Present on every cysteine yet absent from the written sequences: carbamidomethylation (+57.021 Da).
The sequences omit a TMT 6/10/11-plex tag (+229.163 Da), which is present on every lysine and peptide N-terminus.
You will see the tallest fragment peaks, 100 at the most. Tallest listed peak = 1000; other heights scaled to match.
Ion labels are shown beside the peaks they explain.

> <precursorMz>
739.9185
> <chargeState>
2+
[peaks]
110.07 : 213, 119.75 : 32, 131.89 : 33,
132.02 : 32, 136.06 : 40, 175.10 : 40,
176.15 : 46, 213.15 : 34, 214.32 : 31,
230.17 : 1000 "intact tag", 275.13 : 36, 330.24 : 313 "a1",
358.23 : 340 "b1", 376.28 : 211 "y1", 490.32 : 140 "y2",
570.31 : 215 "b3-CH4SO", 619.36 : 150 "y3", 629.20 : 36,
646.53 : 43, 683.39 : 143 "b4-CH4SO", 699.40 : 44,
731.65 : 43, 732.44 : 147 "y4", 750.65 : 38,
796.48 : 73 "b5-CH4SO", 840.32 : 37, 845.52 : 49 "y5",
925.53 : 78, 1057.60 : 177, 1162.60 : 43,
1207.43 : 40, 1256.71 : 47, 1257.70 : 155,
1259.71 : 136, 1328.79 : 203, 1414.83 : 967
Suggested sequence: QM[Oxidation]ELLENK
Assignment confidence: confident, 99%
Modifications: oxidation on M2; Precursor error: +0.6 ppm; Share of listed intensity explained: 51%; Bond coverage: 6 of 7; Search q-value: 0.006; Protein: Protein HTATIP2 (HTATIP2, Q9BUP3); Protein positions: 221-228; Protein's organism: Homo sapiens

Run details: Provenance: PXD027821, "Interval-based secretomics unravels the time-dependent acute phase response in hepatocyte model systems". Species sampled: Homo sapiens. enzyme=trypsin. Measured on Q Exactive.